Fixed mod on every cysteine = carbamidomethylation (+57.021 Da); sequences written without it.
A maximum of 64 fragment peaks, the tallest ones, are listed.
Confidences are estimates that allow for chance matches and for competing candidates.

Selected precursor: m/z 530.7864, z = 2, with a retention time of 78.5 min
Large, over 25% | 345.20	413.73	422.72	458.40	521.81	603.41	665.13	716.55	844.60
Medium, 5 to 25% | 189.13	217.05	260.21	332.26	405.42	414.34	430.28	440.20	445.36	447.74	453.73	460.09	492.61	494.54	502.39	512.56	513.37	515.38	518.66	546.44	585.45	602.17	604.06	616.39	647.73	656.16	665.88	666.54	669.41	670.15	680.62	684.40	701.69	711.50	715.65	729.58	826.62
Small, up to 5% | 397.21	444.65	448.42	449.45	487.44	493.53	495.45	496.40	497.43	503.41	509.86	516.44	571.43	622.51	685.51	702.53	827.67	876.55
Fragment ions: a2 189.13; b2 217.05; y2 332.26; b3 345.20; y7++ 422.72; a4 430.28; y3 445.36; b4 458.40; b5 515.38; b5 isotope 516.44; precursor-H2O++ 521.81; y4 546.44; y5-H2O 585.45; y5 603.41; b6 616.39; b7-H2O 711.50; y6 716.55; b7 729.58; y7-H2O 826.62; y7 844.60; b8 876.55
Interpretation: SEQLGTLFR(+10.01) [firm, 99%]
Modifications: a heavy SILAC label on R9
Elemental formula: C40[13C]6H75N9[15N]4O15
Mass error: -0.5 ppm
Share of listed intensity explained: 55%
Backbone bonds with an ion: 7 of 8
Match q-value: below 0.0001
Source protein: Aerobactin biosynthesis IucA/IucC family protein (NWMN_2082, A0A0H3K9S8)
Residues: 408-416
Species: Staphylococcus aureus

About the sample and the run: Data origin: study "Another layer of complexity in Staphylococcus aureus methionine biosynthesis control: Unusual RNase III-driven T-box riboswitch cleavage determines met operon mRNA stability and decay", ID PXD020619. Organism: Staphylococcus aureus subsp. aureus str. Newman. Digestion enzyme: trypsin. Precursors were fragmented using CID. Fragments were measured at unit resolution, so match them within 0.5 m/z.